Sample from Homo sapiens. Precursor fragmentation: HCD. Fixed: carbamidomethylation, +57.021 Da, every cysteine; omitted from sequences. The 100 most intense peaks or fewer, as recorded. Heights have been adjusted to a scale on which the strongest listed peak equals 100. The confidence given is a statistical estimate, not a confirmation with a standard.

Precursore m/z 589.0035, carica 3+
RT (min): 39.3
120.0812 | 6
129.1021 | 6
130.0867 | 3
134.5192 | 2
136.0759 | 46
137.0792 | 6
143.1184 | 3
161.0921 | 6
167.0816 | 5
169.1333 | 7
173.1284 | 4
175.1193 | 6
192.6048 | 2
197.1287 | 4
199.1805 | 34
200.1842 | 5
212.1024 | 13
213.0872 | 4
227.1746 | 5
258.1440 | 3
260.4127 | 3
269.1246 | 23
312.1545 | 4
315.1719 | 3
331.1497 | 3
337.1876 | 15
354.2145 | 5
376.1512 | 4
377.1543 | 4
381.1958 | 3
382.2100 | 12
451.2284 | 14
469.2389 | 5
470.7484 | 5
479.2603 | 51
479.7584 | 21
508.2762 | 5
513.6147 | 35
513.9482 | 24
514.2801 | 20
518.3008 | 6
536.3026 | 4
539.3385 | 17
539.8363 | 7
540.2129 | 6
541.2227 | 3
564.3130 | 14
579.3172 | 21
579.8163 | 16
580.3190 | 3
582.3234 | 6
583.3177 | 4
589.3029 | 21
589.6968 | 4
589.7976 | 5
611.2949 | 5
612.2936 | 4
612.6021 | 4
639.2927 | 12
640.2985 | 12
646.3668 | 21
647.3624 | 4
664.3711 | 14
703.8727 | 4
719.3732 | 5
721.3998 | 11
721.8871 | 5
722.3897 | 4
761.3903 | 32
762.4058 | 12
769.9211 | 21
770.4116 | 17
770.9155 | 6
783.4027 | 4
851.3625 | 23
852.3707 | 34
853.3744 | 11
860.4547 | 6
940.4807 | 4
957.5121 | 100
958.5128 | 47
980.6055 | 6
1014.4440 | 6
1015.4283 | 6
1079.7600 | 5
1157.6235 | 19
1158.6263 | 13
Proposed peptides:
1) LIPNGISIPVDQTNKR [99%]
Chemical formula: C77H133N23O24
Calculated monoisotopic mass: 1763.9894 Da
Cleavages seen: 10 of 15
Organism: Homo sapiens
Observed mass: 1763.989 Da
Order not shown by the fragments: G5-I6, S7-I8, T13-K15
Assigned peaks:
int PV-CO	169.1333
y1	175.1193
int PV	197.1287
a2	199.1805
a2 isotope	200.1842
int PN	212.1024
b2	227.1746
int GIS	258.1440
int PNG	269.1246
int PVD	312.1545
y5-NH3++	315.1719
y6++	381.1958
int IPNG	382.2100
int PNGIS	469.2389
y8-NH3++	470.7484
y8++	479.2603
y8++ isotope	479.7584
y14+++	513.6147
y14+++ isotope	513.9482
y14+++ 2nd isotope	514.2801
y4	518.3008
y10++	579.3172
y10++ isotope	579.8163
y10++ 2nd isotope	580.3190
int PNGISI	582.3234
precursor-NH3+++	583.3177
y5	646.3668
y12++	664.3711
y13++	721.3998
y6	761.3903
y14++	769.9211
y7	860.4547
y8-NH3	940.4807
y8	957.5121
y8 isotope	958.5128
y10	1157.6235
y10 isotope	1158.6263